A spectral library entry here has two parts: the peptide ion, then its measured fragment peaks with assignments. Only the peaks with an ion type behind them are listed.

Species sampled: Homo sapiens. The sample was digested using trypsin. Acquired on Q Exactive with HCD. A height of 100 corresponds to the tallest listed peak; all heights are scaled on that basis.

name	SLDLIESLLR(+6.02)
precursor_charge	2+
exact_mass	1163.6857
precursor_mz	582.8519
m/z	intensità	assegnazione
964.579	56	y8
849.549	25	y7
736.469	47	y6
623.383	48	y5
494.339	19	y4
429.236	8	b4
316.152	62	b3
229.119	9	internal LD
201.124	43	b2
181.139	12	y1
173.129	100	a2
How sure: secure